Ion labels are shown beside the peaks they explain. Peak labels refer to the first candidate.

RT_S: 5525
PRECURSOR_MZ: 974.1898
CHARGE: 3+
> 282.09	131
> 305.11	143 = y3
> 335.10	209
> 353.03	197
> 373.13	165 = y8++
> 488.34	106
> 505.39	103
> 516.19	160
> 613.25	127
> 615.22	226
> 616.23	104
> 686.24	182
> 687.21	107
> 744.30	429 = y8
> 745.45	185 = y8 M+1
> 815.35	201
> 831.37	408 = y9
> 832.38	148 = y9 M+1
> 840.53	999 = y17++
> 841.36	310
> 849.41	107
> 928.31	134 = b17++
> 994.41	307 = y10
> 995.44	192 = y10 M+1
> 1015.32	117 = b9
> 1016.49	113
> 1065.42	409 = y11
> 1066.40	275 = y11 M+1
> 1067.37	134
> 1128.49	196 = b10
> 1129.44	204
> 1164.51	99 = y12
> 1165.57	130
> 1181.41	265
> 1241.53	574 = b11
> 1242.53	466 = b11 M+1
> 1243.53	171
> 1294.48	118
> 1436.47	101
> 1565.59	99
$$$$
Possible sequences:
#1 VTLLSDKEEILPPSAYVAYSPAATVTGK	0.90
Mods: none; Molecular formula: C133H214N30O43; Cleavages seen: 9 of 27; Source protein: Transferrin receptor protein 1 (tfrc.L, A0A1L8G9X7); Species: Xenopus laevis

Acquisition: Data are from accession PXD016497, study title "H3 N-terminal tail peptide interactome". The sample is from Xenopus laevis. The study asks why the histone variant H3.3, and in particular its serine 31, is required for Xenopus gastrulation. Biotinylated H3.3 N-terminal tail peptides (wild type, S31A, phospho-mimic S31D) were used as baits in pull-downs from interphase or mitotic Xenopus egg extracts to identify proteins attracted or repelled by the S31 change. Experimental condition: material: egg extract; extract: biotinylated H3.3 N-terminal tail peptide pull-down, streptavidin beads. Protein cleavage by trypsin. Instrument used: Orbitrap Fusion. Fragmentation used: HCD. Fragments were measured at unit resolution, so match them within 0.5 m/z.